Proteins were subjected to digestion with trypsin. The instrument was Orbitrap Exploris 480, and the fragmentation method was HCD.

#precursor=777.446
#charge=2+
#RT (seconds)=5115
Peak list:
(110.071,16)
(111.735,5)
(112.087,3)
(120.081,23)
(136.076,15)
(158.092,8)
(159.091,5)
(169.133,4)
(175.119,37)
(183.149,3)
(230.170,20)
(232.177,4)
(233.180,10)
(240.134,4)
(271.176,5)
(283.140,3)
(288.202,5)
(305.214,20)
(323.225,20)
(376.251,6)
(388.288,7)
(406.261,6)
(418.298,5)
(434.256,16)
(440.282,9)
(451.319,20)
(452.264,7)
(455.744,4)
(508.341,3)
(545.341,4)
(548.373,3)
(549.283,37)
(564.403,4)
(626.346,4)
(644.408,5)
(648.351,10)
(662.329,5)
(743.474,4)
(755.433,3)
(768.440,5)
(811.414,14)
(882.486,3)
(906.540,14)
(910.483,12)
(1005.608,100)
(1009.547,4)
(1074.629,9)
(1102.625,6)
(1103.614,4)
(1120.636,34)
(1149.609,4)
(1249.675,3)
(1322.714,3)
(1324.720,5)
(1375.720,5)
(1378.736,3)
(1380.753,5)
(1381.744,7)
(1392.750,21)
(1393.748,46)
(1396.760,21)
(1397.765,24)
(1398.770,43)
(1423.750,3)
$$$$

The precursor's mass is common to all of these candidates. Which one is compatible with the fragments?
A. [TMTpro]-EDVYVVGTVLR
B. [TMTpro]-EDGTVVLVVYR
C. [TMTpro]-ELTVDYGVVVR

Pick A, [TMTpro]-EDVYVVGTVLR. A count of matched b and y ions gives 14 for A, 5 for B and 3 for C.

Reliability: very strong, 99%
Fragment annotation: 112.09 (imm R-NH3), 136.08 (imm Y), 158.09 (y1-NH3), 175.12 (y1), 271.18 (y2-NH3), 288.20 (y2), 305.21 (intact tag), 406.26 (a1), 434.26 (b1), 545.34 (y5), 549.28 (b2), 644.41 (y6), 648.35 (b3), 743.47 (y7), 768.44 (p-H2O^2), 811.41 (b4), 882.49 (a5), 906.54 (y8), 910.48 (b5), 1005.61 (y9), 1009.55 (b6), 1102.63 (y10-H2O), 1103.61 (y10-NH3), 1120.64 (y10), 1149.61 (b8-H2O)